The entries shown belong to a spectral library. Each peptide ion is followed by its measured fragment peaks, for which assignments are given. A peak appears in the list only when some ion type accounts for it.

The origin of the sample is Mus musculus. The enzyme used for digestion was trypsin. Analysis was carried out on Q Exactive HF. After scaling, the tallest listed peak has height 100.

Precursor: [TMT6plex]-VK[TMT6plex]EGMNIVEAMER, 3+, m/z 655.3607
    158.092	6 [y_1-NH3]
    175.119	52 [y_1]
    229.119	4 [internal-VE]
    230.170	100 [tag ion]
    287.135	9 [y_2-NH3]
    301.243	8 [a_1]
    329.238	15 [b_1]
    436.784	18 [b_4(2+)]
    506.240	27 [y_4]
    559.326	89 [b_6(2+)]
    615.867	21 [b_7(2+)]
    665.401	7 [b_8(2+)]
    729.922	7 [b_9(2+)]
    734.351	9 [y_6]
    1117.645	6 [b_6]
    1149.538	15 [y_10]
ID confidence: 99%

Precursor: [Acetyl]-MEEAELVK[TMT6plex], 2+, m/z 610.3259
    146.064	24 [a_1]
    174.058	44 [b_1]
    230.170	88 [tag ion]
    303.101	46 [b_2]
    312.119	8 [internal-EEA-H2O]
    330.129	12 [internal-EEA]
    376.276	100 [y_1]
    432.144	32 [b_3]
    475.344	53 [y_2]
    503.180	8 [b_4]
    588.428	26 [y_3]
    717.469	10 [y_4]
    788.507	3 [y_5]
ID confidence: 99%

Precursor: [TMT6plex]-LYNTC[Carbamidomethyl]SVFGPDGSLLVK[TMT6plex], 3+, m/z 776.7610
    120.081	41 [immonium F]
    133.043	5 [immonium C(cam)]
    136.076	8 [immonium Y]
    155.082	7 [internal-GP]
    185.092	6 [internal-PD-CO]
    213.087	22 [internal-PD]
    230.170	73 [tag ion]
    270.108	31 [internal-GPD]
    315.259	14 [a_1]
    327.130	6 [internal-GPDG]
    343.254	33 [b_1]
    357.141	7 [internal-PDGS]
    376.276	100 [y_1]
    475.344	74 [y_2]
    478.322	4 [a_2]
    506.318	25 [b_2]
    588.428	53 [y_3]
    620.361	35 [b_3]
    693.414	7 [a_4]
    701.512	16 [y_4]
    703.397	4 [b_4-H2O]
    721.408	17 [b_4]
    788.544	7 [y_5]
    845.566	11 [y_6]
    853.444	15 [a_5]
    881.439	20 [b_5]
    940.476	13 [a_6]
    950.460	28 [b_6-H2O]
    968.471	37 [b_6]
    1039.544	11 [a_7]
    1049.529	9 [b_7-H2O]
    1057.646	6 [y_8]
    1067.539	18 [b_7]
    1114.667	5 [y_9]
    1214.606	9 [b_8]
    1271.628	5 [b_9]
ID confidence: 99%

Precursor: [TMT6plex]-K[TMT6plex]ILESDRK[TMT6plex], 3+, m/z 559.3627
    230.171	100 [tag ion]
    266.693	15 [y_2(2+)]
    294.219	6 [b_1(2+)]
    350.760	4 [b_2(2+)]
    367.723	10 [y_4(2+)]
    376.277	26 [y_1]
    407.303	4 [b_3(2+)]
    471.824	5 [b_4(2+)]
    515.354	5 [y_2-NH3]
    532.379	10 [y_2]
    553.687	12 [precursor-NH3(3+)]
    572.854	8 [b_6(2+)]
    587.430	10 [b_1]
    650.905	3 [b_7(2+)]
    700.514	5 [b_2]
    813.598	3 [b_3]
    942.641	3 [b_4]
    976.565	4 [y_6]
    1089.648	3 [y_7]
    1144.707	4 [b_6]
ID confidence: 99%

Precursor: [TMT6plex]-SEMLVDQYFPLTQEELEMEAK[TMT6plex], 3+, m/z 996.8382
    120.081	43 [immonium F]
    136.076	58 [immonium Y]
    183.149	31 [internal-PL-CO]
    197.129	10 [internal-LT-H2O]
    211.144	24 [internal-PL]
    215.103	8 [internal-VD]
    215.139	9 [internal-LT]
    230.114	19 [internal-TQ]
    230.170	100 [tag ion]
    243.134	19 [internal-EL]
    244.093	16 [internal-DQ]
    258.108	8 [internal-QE]
    294.181	19 [internal-PLT-H2O]
    312.192	14 [internal-PLT]
    317.202	9 [b_1]
    359.156	13 [internal-TQE]
    376.276	83 [y_1]
    440.250	8 [internal-PLTQ]
    446.245	37 [b_2]
    447.313	85 [y_2]
    549.291	9 [a_3]
    569.293	8 [internal-PLTQE]
    576.356	37 [y_3]
    577.285	70 [b_3]
    662.374	14 [a_4]
    690.370	99 [b_4]
    698.336	9 [internal-PLTQEE]
    707.396	40 [y_4]
    789.438	60 [b_5]
    836.439	24 [y_5]
    904.465	88 [b_6]
    949.523	17 [y_6]
    1004.530	13 [a_7]
    1032.524	78 [b_7]
    1078.564	9 [y_7]
    1167.591	13 [a_8]
    1195.587	34 [b_8]
    1342.656	16 [b_9]
ID confidence: 99%